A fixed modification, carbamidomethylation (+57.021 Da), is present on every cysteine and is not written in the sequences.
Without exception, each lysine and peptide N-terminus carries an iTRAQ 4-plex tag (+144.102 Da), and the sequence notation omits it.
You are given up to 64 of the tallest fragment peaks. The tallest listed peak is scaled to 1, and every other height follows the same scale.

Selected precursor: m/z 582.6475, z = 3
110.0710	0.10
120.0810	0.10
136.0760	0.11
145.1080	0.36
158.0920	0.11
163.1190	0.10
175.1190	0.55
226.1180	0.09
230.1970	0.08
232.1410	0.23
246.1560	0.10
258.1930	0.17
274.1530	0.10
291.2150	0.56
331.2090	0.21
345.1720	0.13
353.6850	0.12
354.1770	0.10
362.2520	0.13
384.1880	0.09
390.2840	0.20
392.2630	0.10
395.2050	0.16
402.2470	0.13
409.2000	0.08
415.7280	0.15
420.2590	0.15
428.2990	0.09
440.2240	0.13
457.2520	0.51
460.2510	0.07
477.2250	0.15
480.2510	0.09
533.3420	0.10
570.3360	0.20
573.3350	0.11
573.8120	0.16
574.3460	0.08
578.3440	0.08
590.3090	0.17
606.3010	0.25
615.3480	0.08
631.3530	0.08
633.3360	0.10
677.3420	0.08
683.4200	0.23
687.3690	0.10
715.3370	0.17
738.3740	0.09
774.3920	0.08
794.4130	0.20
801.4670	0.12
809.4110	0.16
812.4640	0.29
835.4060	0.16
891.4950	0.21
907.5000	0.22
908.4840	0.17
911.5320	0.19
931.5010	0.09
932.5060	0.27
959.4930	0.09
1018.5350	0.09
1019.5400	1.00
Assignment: YSPNTQVEILPQGR (0.99)
Modified residues: only the fixed ones
Formula: C74[13C]3H124N21[15N]O24
Calculated mass: 1744.9230 Da
Intensity explained: 32%
Backbone bonds with an ion: 9 of 13
Protein match: Macrophage-capping protein (Capg, P24452)
Species: Mus musculus
Fragment ions: 136.0760 -> imm(Y) | 145.1080 -> tag ion | 158.0920 -> y1-17 | 175.1190 -> y1 | 232.1410 -> y2 | 395.2050 -> b2 | 440.2240 -> y4-17 | 457.2520 -> y4 | 570.3360 -> y5 | 606.3010 -> b4 | 683.4200 -> y6 | 812.4640 -> y7 | 835.4060 -> b6 | 911.5320 -> y8

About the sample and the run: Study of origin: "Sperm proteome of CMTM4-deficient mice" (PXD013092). The sample material stems from Mus musculus. Sample conditions: material: sperm; itraq mix: Cmtm4 knockout and wild type. Protein digestion was performed with trypsin. Tandem mass spectra were obtained on Q Exactive.